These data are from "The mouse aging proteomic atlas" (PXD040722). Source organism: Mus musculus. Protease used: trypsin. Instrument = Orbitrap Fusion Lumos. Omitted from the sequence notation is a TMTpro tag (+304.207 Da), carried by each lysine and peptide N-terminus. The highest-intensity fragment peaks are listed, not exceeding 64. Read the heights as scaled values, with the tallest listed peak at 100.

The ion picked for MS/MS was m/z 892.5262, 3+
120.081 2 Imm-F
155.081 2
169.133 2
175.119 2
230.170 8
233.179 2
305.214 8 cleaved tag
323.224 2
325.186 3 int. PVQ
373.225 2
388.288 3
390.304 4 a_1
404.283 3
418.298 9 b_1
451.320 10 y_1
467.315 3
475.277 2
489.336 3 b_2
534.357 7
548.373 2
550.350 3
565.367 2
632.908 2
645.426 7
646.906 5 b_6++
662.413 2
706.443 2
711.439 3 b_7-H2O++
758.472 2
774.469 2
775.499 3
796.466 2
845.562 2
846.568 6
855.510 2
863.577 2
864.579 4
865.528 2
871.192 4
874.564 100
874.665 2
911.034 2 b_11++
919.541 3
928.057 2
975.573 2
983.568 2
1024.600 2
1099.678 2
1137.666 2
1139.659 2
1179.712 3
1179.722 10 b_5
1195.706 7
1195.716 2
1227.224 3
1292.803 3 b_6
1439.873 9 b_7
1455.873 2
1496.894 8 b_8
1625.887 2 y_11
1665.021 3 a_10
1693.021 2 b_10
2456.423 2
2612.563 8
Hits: {"IAKEEIFGPVQQIM[Dioxidation]K": "very likely, 85%", "another sequence or form": "long shot, 15%"}
Mods: dioxidation on M14 | Formula: C103[13C]21H206N22[15N]6O33S | Monoisotopic mass: 2674.5549 Da | Share of listed intensity explained: 26% | Bonds covered: 10 of 14 | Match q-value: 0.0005 | Neutral mass: 2674.557 Da | Order taken from the database: K3-E4, P9-V10, Q12-M14